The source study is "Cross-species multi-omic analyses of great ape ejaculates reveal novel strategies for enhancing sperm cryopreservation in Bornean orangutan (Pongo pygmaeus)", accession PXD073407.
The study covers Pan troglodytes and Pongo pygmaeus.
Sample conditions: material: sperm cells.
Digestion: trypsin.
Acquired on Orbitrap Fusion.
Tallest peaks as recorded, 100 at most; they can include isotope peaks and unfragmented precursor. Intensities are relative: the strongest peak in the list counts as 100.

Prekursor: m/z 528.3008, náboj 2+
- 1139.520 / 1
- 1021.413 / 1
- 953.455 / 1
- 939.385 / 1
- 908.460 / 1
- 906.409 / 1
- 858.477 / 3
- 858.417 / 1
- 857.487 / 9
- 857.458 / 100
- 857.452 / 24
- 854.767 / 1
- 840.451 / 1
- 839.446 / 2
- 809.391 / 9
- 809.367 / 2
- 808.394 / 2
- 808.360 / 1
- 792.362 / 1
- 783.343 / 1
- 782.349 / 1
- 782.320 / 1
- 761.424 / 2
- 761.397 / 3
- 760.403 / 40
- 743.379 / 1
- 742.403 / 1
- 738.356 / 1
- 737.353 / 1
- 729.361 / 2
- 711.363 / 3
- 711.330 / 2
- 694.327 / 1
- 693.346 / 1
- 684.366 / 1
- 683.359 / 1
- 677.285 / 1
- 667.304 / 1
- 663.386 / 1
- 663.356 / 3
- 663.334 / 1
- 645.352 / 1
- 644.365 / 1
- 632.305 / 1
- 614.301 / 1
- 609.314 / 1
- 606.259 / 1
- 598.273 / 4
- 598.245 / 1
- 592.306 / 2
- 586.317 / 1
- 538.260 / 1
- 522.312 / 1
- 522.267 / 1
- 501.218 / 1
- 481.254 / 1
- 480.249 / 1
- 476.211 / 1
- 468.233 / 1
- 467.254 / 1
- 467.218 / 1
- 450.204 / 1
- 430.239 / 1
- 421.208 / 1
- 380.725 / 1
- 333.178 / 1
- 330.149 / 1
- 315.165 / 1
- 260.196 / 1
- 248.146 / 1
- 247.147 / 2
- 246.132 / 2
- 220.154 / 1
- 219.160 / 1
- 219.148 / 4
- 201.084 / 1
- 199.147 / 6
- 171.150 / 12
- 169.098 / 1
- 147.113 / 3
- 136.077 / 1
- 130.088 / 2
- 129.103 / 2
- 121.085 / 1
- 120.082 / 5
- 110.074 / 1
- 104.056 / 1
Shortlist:
#1 VVPPASNMLK [confident, 99%]
Modified residues: none; Elemental formula: C47H82N12O13S; Precursor error: +2.4 ppm; Intensity explained: 34%; Neutral mass: 1054.587 Da; Order not fixed by the main ion series: S6-M8
Marked peaks:
ion	m/z
y7	760.403
y8	857.452
a2	171.150
b2	199.147
y1	147.113
y6	663.356
y8-H2O	839.446
y1-H2O	129.103
y5	592.306
y1-NH3	130.088
y7-NH3	743.379
int. PASNML	614.301
y2	260.196
imm. M	104.056
y7-H2O	742.403
y8-H2O M+1	840.451
y6-H2O	645.352